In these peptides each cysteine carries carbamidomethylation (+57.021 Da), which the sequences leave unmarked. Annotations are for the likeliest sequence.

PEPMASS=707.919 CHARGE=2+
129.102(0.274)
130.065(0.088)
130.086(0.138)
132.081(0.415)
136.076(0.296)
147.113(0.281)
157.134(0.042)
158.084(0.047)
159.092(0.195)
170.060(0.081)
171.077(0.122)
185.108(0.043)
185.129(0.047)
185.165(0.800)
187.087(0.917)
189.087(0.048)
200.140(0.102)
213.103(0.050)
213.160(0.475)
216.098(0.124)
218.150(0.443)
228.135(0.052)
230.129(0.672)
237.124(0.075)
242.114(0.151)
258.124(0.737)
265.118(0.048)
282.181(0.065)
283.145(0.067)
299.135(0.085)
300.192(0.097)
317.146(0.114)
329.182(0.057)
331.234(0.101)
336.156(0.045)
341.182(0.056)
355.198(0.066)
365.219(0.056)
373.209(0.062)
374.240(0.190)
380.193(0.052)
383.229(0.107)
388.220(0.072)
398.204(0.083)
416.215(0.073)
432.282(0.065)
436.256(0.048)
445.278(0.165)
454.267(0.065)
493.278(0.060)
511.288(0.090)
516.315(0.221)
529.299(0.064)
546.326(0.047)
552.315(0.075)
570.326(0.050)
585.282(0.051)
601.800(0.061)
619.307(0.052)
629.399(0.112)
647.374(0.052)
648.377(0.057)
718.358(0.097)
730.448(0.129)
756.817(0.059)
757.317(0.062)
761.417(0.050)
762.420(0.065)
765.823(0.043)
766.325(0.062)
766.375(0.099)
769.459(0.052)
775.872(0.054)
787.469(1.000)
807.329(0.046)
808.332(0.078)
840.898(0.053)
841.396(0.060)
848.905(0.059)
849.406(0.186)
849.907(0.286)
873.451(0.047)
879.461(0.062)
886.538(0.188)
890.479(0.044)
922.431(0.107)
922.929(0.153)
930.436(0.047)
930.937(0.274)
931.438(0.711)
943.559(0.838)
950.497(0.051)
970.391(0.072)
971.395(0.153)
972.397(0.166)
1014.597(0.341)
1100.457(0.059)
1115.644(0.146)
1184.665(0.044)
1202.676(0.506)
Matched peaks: 147.113 y1, 218.150 y2, 374.240 y4, 445.278 y5, 516.315 y6, 629.399 y7, 730.448 y8, 787.469 y9, 886.538 y10, 943.559 y11, 1014.597 y12, 1115.644 y13, 1202.676 y14, 213.160 b2, 300.192 b3, 529.299 b6, 129.102 y1-H2O, 130.086 y1-NH3, 200.140 y2-H2O, 769.459 y9-H2O, 1184.665 y14-H2O, 282.181 b3-H2O, 383.229 b4-H2O, 454.267 b5-H2O, 511.288 b6-H2O, 185.165 a2, 157.134 int(IA-CO), 171.077 int(ST-H2O), 185.129 int(IA), 189.087 int(ST), 228.135 int(AGV), 317.146 int(STAG), 329.182 int(TAGV)
Ranking: {"LVSTAGVGTIAAGVAK": "99%"}
Explained intensity: 46% | Backbone bonds with an ion: 13 of 15

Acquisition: The study's record names Sulfurospirillum multivorans and Sulfurospirillum cavolei NBRC 109482. Recorded for this sample: material: cells; extract: crude extract, short SDS gel cleanup. The protease here was trypsin. Fragmentation: HCD; instrument: Orbitrap Fusion.